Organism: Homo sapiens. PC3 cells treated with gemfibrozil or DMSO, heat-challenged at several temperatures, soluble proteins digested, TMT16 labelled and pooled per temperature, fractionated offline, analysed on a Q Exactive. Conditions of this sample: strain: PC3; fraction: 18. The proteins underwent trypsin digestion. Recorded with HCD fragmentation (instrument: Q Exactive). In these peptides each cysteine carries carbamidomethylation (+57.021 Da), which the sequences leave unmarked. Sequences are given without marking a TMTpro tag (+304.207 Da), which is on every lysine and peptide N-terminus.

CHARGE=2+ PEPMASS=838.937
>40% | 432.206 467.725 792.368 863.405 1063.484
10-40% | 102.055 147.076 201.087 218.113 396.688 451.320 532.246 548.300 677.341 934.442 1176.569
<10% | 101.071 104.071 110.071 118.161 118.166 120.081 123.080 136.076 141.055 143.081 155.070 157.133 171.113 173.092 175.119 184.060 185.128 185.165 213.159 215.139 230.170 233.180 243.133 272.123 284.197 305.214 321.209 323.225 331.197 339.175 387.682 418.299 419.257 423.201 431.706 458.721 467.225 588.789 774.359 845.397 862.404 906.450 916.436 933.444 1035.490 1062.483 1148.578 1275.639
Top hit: NEEDAAELVALAQ, confident
Elemental formula: C65[13C]7H118N16[15N]2O27 | Calculated monoisotopic mass: 1675.8589 Da | Bond coverage: 12 of 12 | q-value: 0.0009 | Protein match: Ubiquitin-like modifier-activating enzyme 1 (UBA1, P22314) | Precursor neutral mass: 1675.859 Da | Termini: one end was not made by the enzyme
Annotation: 101.071 [imm(Q)], 102.055 [imm(E)], 143.081 [AA internal], 147.076 [y1], 157.133 [AL-CO internal], 171.113 [VA internal], 185.128 [AL internal], 185.165 [LV-CO internal], 201.087 [y2-NH3], 213.159 [LV internal], 215.139 [EL-CO internal], 218.113 [y2], 243.133 [EL internal], 272.123 [AAE internal], 284.197 [LVA internal], 305.214 [intact tag], 331.197 [y3], 419.257 [b1], 548.300 [b2], 677.341 [b3], 774.359 [b4-H2O], 792.368 [b4], 845.397 [b5-H2O], 863.405 [b5], 906.450 [a6], 916.436 [b6-H2O], 934.442 [b6], 1035.490 [a7], 1063.484 [b7], 1148.578 [a8], 1176.569 [b8], 1275.639 [b9]